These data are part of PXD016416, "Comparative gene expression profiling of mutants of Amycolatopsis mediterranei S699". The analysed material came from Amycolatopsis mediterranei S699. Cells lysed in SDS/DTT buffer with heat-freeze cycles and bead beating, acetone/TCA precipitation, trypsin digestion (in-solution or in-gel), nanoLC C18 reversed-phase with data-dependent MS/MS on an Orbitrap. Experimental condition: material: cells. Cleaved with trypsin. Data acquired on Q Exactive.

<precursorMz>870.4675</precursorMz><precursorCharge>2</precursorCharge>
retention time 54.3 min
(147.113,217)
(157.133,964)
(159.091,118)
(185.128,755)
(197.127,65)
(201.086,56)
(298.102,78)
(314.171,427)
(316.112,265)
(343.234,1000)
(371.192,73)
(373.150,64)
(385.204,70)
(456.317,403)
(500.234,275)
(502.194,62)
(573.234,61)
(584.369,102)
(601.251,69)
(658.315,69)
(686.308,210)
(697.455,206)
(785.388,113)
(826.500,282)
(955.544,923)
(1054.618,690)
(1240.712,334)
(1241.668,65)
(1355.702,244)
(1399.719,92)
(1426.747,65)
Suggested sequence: AIEADWVEELQLPVK (0.99)
Mods: none
Formula: C80H126N18O25
Calculated mass: 1738.9142 Da
Precursor error: +3.6 ppm
Matched intensity: 97%
From protein: 3-oxoacyl-(Acyl carrier protein) synthase II (RAM_10670, A0A9R0NTZ9)
Neutral mass: 1738.920 Da
Peak annotations:
(147.113,217) <y(1)>
(157.133,964) <a(2)>
(159.091,118) <immonium W>
(185.128,755) <b(2)>
(197.127,65) <int. PV>
(201.086,56) <int. EA>
(298.102,78) <int. EAD-H2O>
(314.171,427) <b(3)>
(316.112,265) <int. EAD>
(343.234,1000) <y(3)>
(371.192,73) <int. ELQ>
(373.150,64) <int. ADW>
(385.204,70) <b(4)>
(456.317,403) <y(4)>
(500.234,275) <b(5)>
(502.194,62) <int. EADW>
(573.234,61) <?>
(584.369,102) <y(5)>
(601.251,69) <?>
(658.315,69) <a(6)>
(686.308,210) <b(6)>
(697.455,206) <y(6)>
(785.388,113) <b(7)>
(826.500,282) <y(7)>
(955.544,923) <y(8)>
(1054.618,690) <y(9)>
(1240.712,334) <y(10)>
(1241.668,65) <?>
(1355.702,244) <y(11)>
(1399.719,92) <?>
(1426.747,65) <y(12)>